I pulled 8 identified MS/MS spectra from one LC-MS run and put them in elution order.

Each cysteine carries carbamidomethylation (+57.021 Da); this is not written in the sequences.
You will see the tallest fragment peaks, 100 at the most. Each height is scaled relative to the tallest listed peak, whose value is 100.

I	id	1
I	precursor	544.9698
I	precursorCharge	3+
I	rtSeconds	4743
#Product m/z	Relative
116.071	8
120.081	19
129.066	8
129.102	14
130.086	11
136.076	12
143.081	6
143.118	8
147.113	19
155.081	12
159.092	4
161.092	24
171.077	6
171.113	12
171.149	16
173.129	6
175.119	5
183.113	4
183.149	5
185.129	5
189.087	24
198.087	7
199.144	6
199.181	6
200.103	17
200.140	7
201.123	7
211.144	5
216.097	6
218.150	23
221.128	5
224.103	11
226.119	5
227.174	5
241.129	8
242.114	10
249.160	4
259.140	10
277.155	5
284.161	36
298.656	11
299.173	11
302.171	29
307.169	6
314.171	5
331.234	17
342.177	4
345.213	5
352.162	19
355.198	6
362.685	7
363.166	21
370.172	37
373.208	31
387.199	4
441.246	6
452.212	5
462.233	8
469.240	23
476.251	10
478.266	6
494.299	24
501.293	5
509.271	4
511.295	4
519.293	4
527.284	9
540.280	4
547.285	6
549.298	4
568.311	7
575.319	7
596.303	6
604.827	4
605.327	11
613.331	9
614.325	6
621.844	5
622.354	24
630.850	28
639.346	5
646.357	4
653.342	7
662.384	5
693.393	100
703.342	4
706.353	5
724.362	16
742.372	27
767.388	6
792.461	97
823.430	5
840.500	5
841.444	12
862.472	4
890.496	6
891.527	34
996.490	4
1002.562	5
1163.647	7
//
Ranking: {"TSLAPGSQVVAQYLAK": 0.99}
Peaks accounted for:
693.39	y6
792.46	y7
370.17	int. PGSQ
284.16	b3-H2O
891.53	y8
373.21	b4
302.17	b3
630.85	y12^2+
742.37	b8
161.09	a2
189.09	b2
494.30	y4
622.35	y5
218.15	y2
469.24	int. PGSQV
363.17	int. AQY
147.11	y1
331.23	y3
200.10	int. AQ
724.36	b8-H2O
171.15	int. VV-CO
129.10	y1-H2O
136.08	Y immonium
841.44	b9
171.11	int. VA
155.08	int. PG
605.33	y5-NH3
299.17	int. VAQ
130.09	y1-NH3
224.10	int. PGS-H2O
242.11	int. PGS
476.25	int. AQYL
527.28	b6
143.12	int. VA-CO
462.23	int. VAQY
568.31	int. PGSQVV
198.09	int. SQ-H2O
200.14	y2-H2O
1163.65	y11
201.12	y2-NH3
171.08	b2-H2O
355.20	b4-H2O
199.14	int. VV
216.10	int. SQ
596.30	b7-H2O
185.13	int. LA
226.12	int. APG
823.43	b9-H2O
621.84	y12-H2O^2+
345.21	a4
277.16	int. YL
1002.56	y9-NH3
509.27	b6-H2O
249.16	int. YL-CO

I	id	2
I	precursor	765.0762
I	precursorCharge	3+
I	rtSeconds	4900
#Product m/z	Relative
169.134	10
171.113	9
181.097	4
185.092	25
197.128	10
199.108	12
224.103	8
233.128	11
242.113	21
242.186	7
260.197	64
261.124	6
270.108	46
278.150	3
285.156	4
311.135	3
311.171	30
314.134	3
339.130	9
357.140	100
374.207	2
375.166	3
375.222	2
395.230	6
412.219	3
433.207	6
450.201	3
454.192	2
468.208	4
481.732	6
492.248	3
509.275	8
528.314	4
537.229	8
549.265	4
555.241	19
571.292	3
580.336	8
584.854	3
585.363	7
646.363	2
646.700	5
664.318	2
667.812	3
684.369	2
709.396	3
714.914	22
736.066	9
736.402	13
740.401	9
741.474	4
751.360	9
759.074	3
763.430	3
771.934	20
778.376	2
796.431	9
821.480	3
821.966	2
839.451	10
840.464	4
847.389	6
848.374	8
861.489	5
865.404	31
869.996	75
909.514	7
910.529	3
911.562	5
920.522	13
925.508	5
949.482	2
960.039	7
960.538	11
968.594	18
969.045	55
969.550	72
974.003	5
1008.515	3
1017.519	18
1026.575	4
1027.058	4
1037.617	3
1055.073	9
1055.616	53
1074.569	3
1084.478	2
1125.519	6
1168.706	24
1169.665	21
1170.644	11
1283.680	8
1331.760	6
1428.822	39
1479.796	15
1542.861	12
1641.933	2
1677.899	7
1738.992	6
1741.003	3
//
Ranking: {"SPGDPTPVNPYLSGGIRPLDLK": 0.95}
Peaks accounted for:
357.14	b4
870.00	y16^2+
969.55	y18^2+ 13C
260.20	y2
969.05	y18^2+
1055.62	y10
270.11	int. PGD
1428.82	y13
865.40	b9
311.17	int. PVN
185.09	b2
1168.71	y11
714.91	y13^2+
242.11	b3
771.93	y14^2+
555.24	b6
968.59	y9
1017.52	b20^2+
920.52	y17^2+
736.40	y21^3+ 13C
1542.86	y14
199.11	int. PT
960.54	y18-NH3^2+
233.13	int. PY-CO
197.13	int. PV
169.13	int. PV-CO
751.36	b8
339.13	b4-H2O
171.11	int. GI
1055.07	y20^2+
736.07	y21^3+
509.28	int. PTPVN
537.23	b6-H2O
224.10	b3-H2O
848.37	b9-NH3
585.36	y5
960.04	y18-H2O^2+
242.19	y2-H2O
395.23	int. PTPV
1331.76	y12
1738.99	y16
1125.52	b11
847.39	b9-H2O
261.12	int. PY
911.56	y8
861.49	y16-NH3^2+
468.21	int. PGDPT
181.10	int. PT-H2O
528.31	y10^2+
1037.62	y10-H2O
759.07	precursor-H2O^3+
821.48	y15^2+
314.13	int. DPT
763.43	y14-NH3^2+
412.22	int. TPVN
584.85	y11^2+
571.29	int. PVNPY
375.17	int. NPY
1008.52	b20-H2O^2+
684.37	int. PVNPYL
454.19	b5
375.22	y3
374.21	int. PYL
1641.93	y15

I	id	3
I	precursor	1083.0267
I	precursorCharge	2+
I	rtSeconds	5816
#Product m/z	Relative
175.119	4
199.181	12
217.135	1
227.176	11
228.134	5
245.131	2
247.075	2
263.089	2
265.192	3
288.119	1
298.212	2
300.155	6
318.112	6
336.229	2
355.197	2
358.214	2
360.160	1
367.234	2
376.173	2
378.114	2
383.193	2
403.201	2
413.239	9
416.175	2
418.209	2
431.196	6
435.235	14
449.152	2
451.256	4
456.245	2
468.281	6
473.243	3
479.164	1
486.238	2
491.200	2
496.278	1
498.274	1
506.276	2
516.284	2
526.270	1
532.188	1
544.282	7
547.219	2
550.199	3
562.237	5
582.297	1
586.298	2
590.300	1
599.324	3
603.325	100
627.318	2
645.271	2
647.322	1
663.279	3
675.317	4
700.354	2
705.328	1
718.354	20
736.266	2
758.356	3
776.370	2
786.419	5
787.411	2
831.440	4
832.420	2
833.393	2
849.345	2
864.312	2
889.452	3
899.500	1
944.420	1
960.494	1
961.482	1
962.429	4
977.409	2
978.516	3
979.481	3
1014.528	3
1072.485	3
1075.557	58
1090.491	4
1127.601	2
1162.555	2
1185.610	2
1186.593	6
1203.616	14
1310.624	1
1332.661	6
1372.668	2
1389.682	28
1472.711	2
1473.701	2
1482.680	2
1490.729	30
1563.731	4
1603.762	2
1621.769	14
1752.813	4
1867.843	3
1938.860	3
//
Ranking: {"LLADMMTGEQPFIDPAPYR": 0.99}
Peaks accounted for:
603.33	y5
1075.56	y9
1490.73	y13
1389.68	y12
718.35	y6
1203.62	y10
435.24	y3
1621.77	y14
199.18	a2
227.18	b2
413.24	b4
544.28	b5
300.16	int. LAD
1186.59	y10-NH3
1332.66	y11
431.20	int. LADM
318.11	int. ADM
1752.81	y15
175.12	y1
675.32	b6
962.43	b9
831.44	y7
1090.49	b10
1072.49	b10-H2O
1867.84	y16
473.24	int. PFID
1938.86	y17
978.52	y8
758.36	b7-H2O
247.08	int. DM
776.37	b7
1473.70	y13-NH3
416.18	int. TGEQ
298.21	b3
516.28	a5
1185.61	y10-H2O
449.15	int. ADMM
506.28	y4
245.13	int. PF
418.21	y3-NH3
358.21	int. PFI
1472.71	y13-H2O
378.11	int. DMM
586.30	y5-NH3
833.39	b8
1372.67	y12-NH3
263.09	int. MM
1603.76	y14-H2O
961.48	y8-NH3
479.16	int. DMMT
526.27	b5-H2O
288.12	int. TGE
217.14	int. PF-CO
944.42	b9-H2O
647.32	a6
960.49	y8-H2O

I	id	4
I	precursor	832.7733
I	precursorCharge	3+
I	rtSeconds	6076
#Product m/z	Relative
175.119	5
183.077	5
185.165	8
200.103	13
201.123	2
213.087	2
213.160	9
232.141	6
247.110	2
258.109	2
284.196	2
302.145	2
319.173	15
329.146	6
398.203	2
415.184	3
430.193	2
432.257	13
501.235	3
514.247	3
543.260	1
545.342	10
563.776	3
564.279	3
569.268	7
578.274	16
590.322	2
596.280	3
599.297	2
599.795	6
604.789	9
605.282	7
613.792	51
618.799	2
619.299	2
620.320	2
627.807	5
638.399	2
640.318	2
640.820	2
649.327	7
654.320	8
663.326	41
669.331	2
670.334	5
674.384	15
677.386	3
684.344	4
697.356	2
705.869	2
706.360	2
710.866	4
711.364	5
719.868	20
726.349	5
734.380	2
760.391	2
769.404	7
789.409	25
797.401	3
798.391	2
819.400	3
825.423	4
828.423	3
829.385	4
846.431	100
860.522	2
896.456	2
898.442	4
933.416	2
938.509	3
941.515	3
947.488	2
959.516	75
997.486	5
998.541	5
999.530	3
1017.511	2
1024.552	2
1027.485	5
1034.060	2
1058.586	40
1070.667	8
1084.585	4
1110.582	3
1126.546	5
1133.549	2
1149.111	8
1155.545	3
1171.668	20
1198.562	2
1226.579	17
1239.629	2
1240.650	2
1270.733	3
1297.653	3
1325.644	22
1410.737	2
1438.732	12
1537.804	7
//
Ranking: {"AQETAGDRPASAAVLVIGDEILSGR": 0.99}
Peaks accounted for:
846.43	y8
959.52	y9
613.79	b13^2+
663.33	b14^2+
1058.59	y10
789.41	y7
1325.64	b14
719.87	b15^2+
1171.67	y11
1226.58	b13
578.27	b12^2+
319.17	y3
674.38	y6
432.26	y4
200.10	b2
1438.73	b15
545.34	y5
213.16	int. VL
604.79	b13-H2O^2+
654.32	b14-H2O^2+
185.17	int. VL-CO
1149.11	y23^2+
1537.80	b16
605.28	b13-NH3^2+
569.27	b12-H2O^2+
769.40	b16^2+
232.14	y2
329.15	b3
998.54	y20^2+
711.36	b15-H2O^2+ 13C
175.12	y1
183.08	b2-NH3
829.39	b8
1084.59	y22^2+
710.87	b15-H2O^2+
1155.55	b12
828.42	y8-H2O
415.18	int. IGDE
1297.65	a14
1270.73	y12
501.24	b5
941.52	y9-H2O
258.11	int. QE
760.39	b16-H2O^2+
430.19	b4
302.15	y3-NH3
1034.06	y21^2+
1410.74	a15
284.20	int. AVL
398.20	int. PASAA
201.12	int. LS

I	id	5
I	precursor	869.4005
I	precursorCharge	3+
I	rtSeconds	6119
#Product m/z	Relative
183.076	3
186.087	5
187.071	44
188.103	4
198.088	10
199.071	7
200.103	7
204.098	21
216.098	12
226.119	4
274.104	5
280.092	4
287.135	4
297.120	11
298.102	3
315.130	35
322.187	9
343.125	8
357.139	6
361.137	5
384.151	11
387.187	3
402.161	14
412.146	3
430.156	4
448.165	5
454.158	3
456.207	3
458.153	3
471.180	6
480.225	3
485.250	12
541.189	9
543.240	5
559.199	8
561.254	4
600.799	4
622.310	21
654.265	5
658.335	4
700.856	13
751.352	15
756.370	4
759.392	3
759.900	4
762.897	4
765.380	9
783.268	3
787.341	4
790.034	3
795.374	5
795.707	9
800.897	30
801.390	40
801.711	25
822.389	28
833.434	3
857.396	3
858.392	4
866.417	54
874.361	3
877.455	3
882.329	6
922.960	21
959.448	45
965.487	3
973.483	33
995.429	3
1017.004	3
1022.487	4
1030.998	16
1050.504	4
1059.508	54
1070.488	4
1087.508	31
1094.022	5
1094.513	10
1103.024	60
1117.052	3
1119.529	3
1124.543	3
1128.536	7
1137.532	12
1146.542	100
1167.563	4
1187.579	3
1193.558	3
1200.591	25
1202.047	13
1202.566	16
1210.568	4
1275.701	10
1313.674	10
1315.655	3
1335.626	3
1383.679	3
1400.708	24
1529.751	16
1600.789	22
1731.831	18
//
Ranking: {"DAQSSGDTIMAESLLQHAEHYFR": 0.99}
Peaks accounted for:
1146.54	y20^2+
1103.02	y19^2+
866.42	y14^2+
1059.51	y18^2+
959.45	y7
187.07	b2
315.13	b3
973.48	y16^2+
1087.51	y8
800.90	y13^2+
822.39	y6
1200.59	y9
1400.71	y11
1600.79	y13
622.31	y4
922.96	y15^2+
1731.83	y14
1529.75	y12
1031.00	y17^2+
751.35	y5
402.16	b4
700.86	y11^2+
1202.05	y21-NH3^2+
485.25	y3
1137.53	y20-H2O^2+
216.10	int. QS
384.15	b4-H2O
297.12	b3-H2O
1313.67	y10
1094.51	y19-NH3^2+
198.09	int. QS-H2O
765.38	y12^2+
322.19	y2
200.10	int. AQ
471.18	b5-H2O
1094.02	y19-H2O^2+
274.10	int. GDT
361.14	int. SGDT
1022.49	y17-NH3^2+
600.80	y9^2+
1050.50	y18-H2O^2+
287.14	a3
1070.49	y8-NH3
756.37	y12-H2O^2+
188.10	int. QS-CO
1210.57	y21^2+
480.23	y7^2+
298.10	b3-NH3
1383.68	y11-NH3
387.19	int. GDTI

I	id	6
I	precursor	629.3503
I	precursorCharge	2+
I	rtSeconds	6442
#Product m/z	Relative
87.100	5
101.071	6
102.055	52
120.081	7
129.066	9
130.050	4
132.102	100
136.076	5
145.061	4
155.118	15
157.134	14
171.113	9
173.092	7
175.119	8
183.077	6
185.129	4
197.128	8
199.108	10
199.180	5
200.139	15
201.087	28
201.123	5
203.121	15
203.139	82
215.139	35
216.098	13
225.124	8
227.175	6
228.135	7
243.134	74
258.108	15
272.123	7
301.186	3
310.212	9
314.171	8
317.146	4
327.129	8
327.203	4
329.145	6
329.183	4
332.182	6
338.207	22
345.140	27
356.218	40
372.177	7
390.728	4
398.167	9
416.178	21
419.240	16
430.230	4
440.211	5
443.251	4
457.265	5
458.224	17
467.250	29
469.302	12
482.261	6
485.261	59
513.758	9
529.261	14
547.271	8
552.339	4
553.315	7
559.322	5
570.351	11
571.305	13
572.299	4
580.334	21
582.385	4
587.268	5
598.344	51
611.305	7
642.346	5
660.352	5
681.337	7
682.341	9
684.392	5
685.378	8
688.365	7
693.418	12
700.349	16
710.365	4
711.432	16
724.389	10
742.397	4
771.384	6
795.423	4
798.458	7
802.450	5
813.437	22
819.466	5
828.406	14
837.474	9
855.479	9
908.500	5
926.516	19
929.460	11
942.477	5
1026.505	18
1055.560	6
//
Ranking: {"ELIEIISGAEAL": 0.99}
Peaks accounted for:
132.10	y1
203.14	y2
243.13	b2
485.26	b4
102.06	a1
598.34	b5
356.22	b3
215.14	a2
467.25	b4-H2O
201.09	int. AE
345.14	int. SGAE
338.21	b3-H2O
580.33	b5-H2O
926.52	b9
711.43	b6
258.11	int. GAE
529.26	y6-H2O
216.10	int. SGA
693.42	b6-H2O
469.30	int. LIEI
570.35	a5
129.07	int. GA
855.48	b8
837.47	b8-H2O
225.12	b2-H2O
547.27	y6
314.17	y3-H2O
173.09	int. AE-CO
272.12	int. AEA
798.46	b7
183.08	int. AE-H2O
1055.56	b10
332.18	y3
329.15	int. GAEA
101.07	int. GA-CO
227.18	int. LI
201.12	int. IS
642.35	y7-H2O
908.50	b9-H2O
199.18	int. LI-CO
457.27	a4
660.35	y7
329.18	int. ISGA
443.25	int. EIIS
145.06	int. SG
185.13	y2-H2O

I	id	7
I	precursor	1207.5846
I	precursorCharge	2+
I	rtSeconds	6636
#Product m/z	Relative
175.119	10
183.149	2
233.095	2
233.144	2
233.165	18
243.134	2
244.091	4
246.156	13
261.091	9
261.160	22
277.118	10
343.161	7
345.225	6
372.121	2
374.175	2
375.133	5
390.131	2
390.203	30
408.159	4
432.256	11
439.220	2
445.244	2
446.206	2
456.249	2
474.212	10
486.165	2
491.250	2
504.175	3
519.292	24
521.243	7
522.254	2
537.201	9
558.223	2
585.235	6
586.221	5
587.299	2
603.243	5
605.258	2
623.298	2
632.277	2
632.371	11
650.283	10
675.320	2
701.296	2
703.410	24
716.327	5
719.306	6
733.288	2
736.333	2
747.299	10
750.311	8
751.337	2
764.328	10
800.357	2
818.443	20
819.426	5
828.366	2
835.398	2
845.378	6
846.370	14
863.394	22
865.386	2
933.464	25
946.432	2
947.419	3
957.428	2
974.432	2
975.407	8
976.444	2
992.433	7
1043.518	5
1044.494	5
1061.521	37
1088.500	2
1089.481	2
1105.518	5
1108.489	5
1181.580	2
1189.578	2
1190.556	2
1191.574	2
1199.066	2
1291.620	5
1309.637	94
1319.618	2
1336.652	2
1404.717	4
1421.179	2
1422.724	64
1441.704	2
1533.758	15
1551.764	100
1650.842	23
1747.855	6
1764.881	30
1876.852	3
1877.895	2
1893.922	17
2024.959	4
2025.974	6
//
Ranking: {"LFEMENVELTFQDDALSSVAR": 0.99}
Peaks accounted for:
1551.76	y14
1309.64	y12
1422.72	y13
1061.52	y10
390.20	b3
1764.88	y16
933.46	y9
519.29	y5
703.41	y7
1650.84	y15
863.39	b7
261.16	b2
818.44	y8
233.17	a2
1893.92	y17
1533.76	y14-H2O
846.37	b7-NH3
246.16	y2
632.37	y6
432.26	y4
650.28	b5
747.30	b6-NH3
277.12	int. FE
175.12	y1
764.33	b6
261.09	int. EM
537.20	int. FEME
975.41	b8-NH3
343.16	int. ENV
992.43	b8
521.24	b4
2025.97	y18 13C
845.38	b7-H2O
1747.86	y16-NH3
345.23	y3
1291.62	y12-H2O
1044.49	y10-NH3
375.13	int. MEN
1105.52	b9
1043.52	y10-H2O
2024.96	y18
1404.72	y13-H2O
244.09	int. EN
408.16	int. FEM
504.18	int. EMEN
390.13	int. EME
372.12	int. EME-H2O
456.25	int. NVEL
243.13	int. EL
835.40	a7
1191.57	y11-NH3
736.33	a6
1199.07	precursor-NH3^2+
491.25	int. ELTF
1088.50	b9-NH3
233.10	int. EM-CO
974.43	b8-H2O
522.25	y10-H2O^2+
632.28	b5-H2O

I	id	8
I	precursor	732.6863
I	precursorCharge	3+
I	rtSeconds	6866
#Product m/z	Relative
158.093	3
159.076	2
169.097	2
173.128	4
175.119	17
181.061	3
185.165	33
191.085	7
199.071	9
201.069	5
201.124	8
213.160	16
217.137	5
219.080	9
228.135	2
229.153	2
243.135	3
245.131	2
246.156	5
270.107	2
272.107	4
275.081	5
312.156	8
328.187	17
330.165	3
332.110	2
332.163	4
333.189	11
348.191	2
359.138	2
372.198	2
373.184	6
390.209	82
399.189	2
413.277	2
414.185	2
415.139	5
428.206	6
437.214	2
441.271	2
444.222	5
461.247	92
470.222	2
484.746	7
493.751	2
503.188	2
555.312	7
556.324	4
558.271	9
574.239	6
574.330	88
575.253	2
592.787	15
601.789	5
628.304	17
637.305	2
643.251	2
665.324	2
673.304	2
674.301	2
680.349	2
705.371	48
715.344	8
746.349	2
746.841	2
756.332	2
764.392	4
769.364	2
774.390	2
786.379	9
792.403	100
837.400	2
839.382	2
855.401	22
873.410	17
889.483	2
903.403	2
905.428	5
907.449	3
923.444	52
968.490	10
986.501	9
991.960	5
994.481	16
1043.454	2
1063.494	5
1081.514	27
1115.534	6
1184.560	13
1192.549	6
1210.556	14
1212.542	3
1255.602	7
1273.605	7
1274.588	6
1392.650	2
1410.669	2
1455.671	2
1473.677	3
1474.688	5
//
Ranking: {"IVDLNCASIESAMSMIAGSAR": 0.99}
Peaks accounted for:
792.40	y8
461.25	y5
574.33	y6
390.21	y4
923.44	y9
705.37	y7
185.17	a2
1081.51	y11
855.40	b8-H2O
873.41	b8
328.19	b3
175.12	y1
994.48	y10
213.16	b2
1210.56	y12
1184.56	b11-H2O
333.19	y3
968.49	b9-H2O
786.38	b7
219.08	int. MS
986.50	b9
312.16	int. SIE-H2O
715.34	b6
201.12	int. SI
1273.61	b12
1255.60	b12-H2O
555.31	b5
191.09	int. MS-CO
1115.53	b10
1192.55	y12-H2O
373.18	y4-NH3
905.43	y9-H2O
444.22	y5-NH3
246.16	y2
275.08	int. NC
1063.49	y11-H2O
217.14	int. MI-CO
201.07	int. MS-H2O
332.16	int. SMI
173.13	int. SI-CO
556.32	y6-H2O
243.14	int. IE
158.09	y1-NH3
1473.68	b14-H2O
330.17	int. SIE
159.08	int. AS
245.13	int. MI
774.39	y8-H2O
441.27	b4
1410.67	y14
228.14	int. LN
413.28	a4
372.20	y4-H2O
503.19	int. DLNC
1392.65	y14-H2O

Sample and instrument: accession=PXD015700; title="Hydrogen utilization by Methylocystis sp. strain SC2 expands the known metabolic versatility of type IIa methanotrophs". Organism: Methylocystis hydrogenophila. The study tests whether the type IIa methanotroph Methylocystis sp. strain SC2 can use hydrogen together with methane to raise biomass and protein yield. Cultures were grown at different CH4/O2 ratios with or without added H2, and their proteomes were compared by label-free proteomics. The sample: strain: SC2; material: cells. The peptides come from proteins digested with trypsin. These spectra were measured on Q Exactive.